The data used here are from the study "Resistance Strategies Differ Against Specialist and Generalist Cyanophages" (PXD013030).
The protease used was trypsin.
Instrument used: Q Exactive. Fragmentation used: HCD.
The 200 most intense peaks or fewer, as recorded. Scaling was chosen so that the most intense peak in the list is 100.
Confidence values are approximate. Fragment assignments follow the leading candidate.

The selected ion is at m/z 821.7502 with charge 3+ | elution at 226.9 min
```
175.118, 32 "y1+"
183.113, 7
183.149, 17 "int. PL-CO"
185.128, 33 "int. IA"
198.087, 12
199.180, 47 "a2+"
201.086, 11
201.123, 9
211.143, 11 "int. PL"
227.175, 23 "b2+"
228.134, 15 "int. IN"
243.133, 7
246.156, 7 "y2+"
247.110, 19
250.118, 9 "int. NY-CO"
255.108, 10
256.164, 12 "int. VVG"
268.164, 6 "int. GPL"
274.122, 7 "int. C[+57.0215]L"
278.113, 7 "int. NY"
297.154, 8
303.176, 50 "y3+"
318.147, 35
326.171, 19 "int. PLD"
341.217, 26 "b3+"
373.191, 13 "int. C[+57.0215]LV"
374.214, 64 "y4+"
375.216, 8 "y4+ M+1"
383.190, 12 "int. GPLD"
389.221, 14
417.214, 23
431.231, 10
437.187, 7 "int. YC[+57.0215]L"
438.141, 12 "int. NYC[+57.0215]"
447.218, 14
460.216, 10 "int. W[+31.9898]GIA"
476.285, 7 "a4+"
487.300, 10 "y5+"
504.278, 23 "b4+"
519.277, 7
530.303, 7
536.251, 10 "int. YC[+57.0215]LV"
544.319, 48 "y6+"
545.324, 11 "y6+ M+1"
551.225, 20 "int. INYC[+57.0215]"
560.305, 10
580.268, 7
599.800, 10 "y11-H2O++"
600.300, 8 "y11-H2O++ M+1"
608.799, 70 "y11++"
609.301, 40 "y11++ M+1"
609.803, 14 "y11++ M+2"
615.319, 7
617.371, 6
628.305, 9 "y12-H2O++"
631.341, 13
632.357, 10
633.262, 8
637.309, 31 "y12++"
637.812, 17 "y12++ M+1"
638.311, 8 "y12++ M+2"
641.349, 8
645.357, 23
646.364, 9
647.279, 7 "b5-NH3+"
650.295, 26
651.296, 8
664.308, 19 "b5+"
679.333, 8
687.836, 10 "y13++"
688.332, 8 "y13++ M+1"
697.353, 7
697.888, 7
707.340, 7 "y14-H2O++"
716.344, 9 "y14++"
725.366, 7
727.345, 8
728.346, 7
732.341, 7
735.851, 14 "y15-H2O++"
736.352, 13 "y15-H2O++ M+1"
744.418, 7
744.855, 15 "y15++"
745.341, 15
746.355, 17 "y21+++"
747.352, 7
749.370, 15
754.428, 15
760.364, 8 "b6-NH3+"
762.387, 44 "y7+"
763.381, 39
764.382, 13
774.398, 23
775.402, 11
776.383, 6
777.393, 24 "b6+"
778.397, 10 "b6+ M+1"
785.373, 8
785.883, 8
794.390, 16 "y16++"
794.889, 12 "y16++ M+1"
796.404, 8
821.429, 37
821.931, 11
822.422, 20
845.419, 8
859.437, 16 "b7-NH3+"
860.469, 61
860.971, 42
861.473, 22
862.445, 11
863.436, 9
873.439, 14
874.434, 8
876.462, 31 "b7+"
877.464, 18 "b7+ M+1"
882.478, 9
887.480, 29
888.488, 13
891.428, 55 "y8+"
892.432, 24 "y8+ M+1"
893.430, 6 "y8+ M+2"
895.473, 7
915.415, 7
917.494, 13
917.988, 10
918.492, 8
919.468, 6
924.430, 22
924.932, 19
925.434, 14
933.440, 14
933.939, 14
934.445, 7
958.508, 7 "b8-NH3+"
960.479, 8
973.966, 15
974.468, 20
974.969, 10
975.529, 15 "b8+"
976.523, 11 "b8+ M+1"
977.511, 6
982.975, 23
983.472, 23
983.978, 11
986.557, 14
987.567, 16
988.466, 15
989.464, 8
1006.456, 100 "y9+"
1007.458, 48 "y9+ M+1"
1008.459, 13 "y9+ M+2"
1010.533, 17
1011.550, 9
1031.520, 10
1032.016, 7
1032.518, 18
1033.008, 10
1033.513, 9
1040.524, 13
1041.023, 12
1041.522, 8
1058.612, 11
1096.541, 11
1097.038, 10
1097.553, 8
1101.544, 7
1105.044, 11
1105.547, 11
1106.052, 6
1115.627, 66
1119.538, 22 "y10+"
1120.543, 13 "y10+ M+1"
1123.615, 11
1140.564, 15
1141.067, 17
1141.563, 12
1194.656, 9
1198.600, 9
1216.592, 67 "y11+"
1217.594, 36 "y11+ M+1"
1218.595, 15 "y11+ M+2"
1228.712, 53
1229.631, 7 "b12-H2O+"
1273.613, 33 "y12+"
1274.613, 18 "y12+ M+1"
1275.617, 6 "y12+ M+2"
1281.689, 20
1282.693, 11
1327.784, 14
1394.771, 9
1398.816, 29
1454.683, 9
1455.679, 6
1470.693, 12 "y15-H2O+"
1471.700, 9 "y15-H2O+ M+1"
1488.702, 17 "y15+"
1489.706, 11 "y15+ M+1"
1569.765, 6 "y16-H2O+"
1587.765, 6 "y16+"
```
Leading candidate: LINYC[+57.0215]LVVGGTGPLDEW[+31.9898]GIAGAR (prob. 90%)
Mods: carbamidomethylation on C5 and dioxidation on W17 | Chemical formula: C109H171N29O34S | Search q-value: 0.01 | Order not fixed by the main ion series: none